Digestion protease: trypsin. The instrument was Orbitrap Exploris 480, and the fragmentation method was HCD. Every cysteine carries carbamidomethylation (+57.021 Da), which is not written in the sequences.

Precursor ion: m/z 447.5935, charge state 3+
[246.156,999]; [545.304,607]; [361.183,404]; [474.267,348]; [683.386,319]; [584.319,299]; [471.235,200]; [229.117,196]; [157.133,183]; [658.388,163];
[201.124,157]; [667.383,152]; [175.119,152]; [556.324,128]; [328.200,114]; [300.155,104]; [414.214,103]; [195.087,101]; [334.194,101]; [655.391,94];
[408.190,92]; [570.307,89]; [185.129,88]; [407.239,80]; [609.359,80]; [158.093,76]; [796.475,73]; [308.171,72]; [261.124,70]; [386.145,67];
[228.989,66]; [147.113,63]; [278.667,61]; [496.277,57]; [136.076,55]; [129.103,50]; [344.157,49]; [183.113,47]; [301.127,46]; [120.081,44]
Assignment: LYHGLVLALDAR (confidence 99%)
Modifications: none | Formula: C62H101N17O16 | Theoretical neutral mass: 1339.7612 Da | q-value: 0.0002 | Neutral mass: 1339.759 Da
Peak labels: {"y(2)+": 246.156, "y(5)+": 545.304, "y(3)+": 361.183, "y(4)+": 474.267, "b(6)+": 683.386, "b(5)+": 584.319, "b(4)+": 471.235, "int LD": 229.117, "int LA-CO": 157.133, "y(6)+": 658.388, "int LD-CO": 201.124, "y(1)+": 175.119, "a(5)+": 556.324, "int ALD": 300.155, "b(3)+": 414.214, "int HG": 195.087, "a(6)+": 655.391, "int LA": 185.129, "int HGLV": 407.239, "y(1)-NH3+": 158.093, "b(7)+": 796.475, "int HGL": 308.171, "Imm-Y": 136.076, "y(3)-NH3+": 344.157}